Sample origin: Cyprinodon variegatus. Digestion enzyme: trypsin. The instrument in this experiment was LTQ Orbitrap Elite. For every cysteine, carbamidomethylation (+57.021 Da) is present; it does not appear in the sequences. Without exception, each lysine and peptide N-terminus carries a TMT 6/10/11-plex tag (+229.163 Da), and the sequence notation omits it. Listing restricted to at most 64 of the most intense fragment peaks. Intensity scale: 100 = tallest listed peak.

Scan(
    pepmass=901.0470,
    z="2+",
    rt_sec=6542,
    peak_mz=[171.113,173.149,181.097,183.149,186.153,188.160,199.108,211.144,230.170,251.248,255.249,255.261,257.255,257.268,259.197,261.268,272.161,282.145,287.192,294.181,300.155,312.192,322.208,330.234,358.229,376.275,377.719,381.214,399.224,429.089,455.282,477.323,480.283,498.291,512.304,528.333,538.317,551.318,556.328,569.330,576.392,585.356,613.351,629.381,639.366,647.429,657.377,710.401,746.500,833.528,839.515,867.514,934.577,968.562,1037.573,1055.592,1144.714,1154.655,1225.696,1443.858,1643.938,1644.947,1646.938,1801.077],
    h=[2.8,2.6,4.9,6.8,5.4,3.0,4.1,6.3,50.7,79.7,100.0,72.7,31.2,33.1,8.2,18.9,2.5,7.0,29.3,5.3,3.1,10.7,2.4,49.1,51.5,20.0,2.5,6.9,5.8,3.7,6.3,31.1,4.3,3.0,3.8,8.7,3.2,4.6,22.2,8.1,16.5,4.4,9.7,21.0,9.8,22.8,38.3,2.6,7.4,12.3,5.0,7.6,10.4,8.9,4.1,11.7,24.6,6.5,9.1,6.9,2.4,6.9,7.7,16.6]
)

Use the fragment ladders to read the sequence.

Converting the precursor at m/z 901.0470 (2+) to neutral mass gives 1800.079 Da.

y series, read from the C-terminus, starting from water plus a proton (19.018):
y1 376.275: +357.257 = K(+229.16)
y2 477.323: +101.048 = T
y3 576.392: +99.069 = V
y4 647.429: +71.037 = A
y5 746.500: +99.071 = V
y6 833.528: +87.028 = S
y7 934.577: +101.049 = T
y9 1144.714: +210.137 = a gap, perhaps L/I + P
y? 1443.858: +299.144 = a gap, perhaps L/I + W
Last y ion to whole peptide (MH+): 357.23 = a gap, perhaps Q, or A + G, after taking off the terminal +229.16

b series, N-terminal residue first, counted from a proton (1.007):
b1 287.192: +286.185 = G with the terminal +229.16
b2 358.229: +71.037 = A
b3 455.282: +97.053 = P
b4 556.328: +101.046 = T
b5 657.377: +101.049 = T
b7 867.514: +210.137 = a gap, perhaps L/I + P
b8 968.562: +101.048 = T
b9 1055.592: +87.030 = S
b10 1154.655: +99.063 = V
b11 1225.696: +71.041 = A
Gap between the last b ion and the whole peptide (MH+, less water): 557.38 = residues left unassigned

Putting the steps together: GAPTT[210.137 Da]TSVAVTK. This is not a full sequence.

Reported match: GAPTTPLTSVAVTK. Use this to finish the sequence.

PL weighs 210.137, for the gap of 210.137.
The peptide's calculated mass is 1800.076 Da.

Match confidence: 99%
Ion assignments: 376.275: y1, 477.323: y2, 576.392: y3, 647.429: y4, 746.500: y5, 833.528: y6, 934.577: y7, 1144.714: y9, 1443.858: y12, 287.192: b1, 358.229: b2, 455.282: b3, 556.328: b4, 657.377: b5, 867.514: b7, 968.562: b8, 1055.592: b9, 1154.655: b10, 1225.696: b11, 538.317: b4-H2O, 639.366: b5-H2O, 1037.573: b9-H2O, 259.197: a1, 330.234: a2, 528.333: a4, 629.381: a5, 839.515: a7, 1801.077: parent, 171.113: int VA, 181.097: int PT-H2O, 183.149: int PL-CO, 199.108: int PT, 211.144: int PL, 272.161: int AVT, 282.145: int PTT-H2O, 294.181: int TPL-H2O, 300.155: int PTT, 312.192: int TPL, 399.224: int PLTS, 498.291: int PLTSV, 569.330: int PLTSVA, 230.170: intact tag